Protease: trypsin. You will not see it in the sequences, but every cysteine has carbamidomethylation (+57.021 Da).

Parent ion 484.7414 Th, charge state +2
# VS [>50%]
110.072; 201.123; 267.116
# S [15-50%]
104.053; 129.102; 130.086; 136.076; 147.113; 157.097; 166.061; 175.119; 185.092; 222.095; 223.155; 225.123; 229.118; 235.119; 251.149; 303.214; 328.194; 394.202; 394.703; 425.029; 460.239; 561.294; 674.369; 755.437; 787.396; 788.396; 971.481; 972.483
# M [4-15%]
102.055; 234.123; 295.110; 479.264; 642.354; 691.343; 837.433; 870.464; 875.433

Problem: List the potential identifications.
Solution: MYLTPSEK
Assignment confidence: 0.99

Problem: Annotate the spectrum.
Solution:
147.113,y1
460.239,y4
674.369,y6
837.433,y7
295.110,b2
129.102,y1-H2O
130.086,y1-NH3
267.116,a2
102.055,E immonium
104.053,M immonium
136.076,Y immonium

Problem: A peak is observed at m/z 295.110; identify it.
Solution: m/z 295.110 is assigned as b2, that is, the first 2 residues (MY), charge 1+.

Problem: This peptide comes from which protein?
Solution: Cytoplasmic FMR1-interacting protein 1 (Cyfip1, Q7TMB8), residues 253 to 260; the same sequence is also encoded elsewhere (other genes: 1).

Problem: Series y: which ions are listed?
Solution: y1, y4, y6 and y7.

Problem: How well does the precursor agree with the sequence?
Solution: The expected m/z is 484.7415, making the error -0.2 ppm.